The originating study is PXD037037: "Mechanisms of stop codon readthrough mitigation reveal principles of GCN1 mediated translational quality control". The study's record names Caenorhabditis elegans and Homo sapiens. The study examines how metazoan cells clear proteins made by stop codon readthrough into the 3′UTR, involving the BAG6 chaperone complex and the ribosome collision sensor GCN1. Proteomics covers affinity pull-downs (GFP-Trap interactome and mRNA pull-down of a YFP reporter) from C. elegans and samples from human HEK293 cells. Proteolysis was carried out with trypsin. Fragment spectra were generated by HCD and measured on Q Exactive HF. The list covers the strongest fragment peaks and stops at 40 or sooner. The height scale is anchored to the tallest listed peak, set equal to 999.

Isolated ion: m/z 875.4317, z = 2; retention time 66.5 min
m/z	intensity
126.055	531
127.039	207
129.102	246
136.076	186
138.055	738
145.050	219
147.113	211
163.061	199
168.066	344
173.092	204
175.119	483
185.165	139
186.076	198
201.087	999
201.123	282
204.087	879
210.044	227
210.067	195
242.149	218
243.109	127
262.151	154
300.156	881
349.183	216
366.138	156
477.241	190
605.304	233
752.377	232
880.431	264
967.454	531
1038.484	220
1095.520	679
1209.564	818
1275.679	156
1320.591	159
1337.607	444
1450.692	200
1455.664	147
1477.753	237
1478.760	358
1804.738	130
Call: AEVLQNGASQFQQSSR - confident
Elemental formula: C72H116N24O27; Precursor error: +2.7 ppm; Matched intensity: 55%; Measured neutral mass: 1748.849 Da
Fragment matches: 175.119 is y1 +R; 262.151 is y2 +S; 349.183 is y3 +S; 477.241 is y4 +Q; 605.304 is y5 +Q; 752.377 is y6 +F; 880.431 is y7 +Q; 967.454 is y8 +S; 1038.484 is y9 +A; 1095.520 is y10 +G; 1209.564 is y11 +N; 1337.607 is y12 +Q; 1450.692 is y13 +L; 201.087 is b2 +AE; 300.156 is b3 +V; 1320.591 is y12-17; 173.092 is a2; 242.149 is int LQ; 243.109 is int QN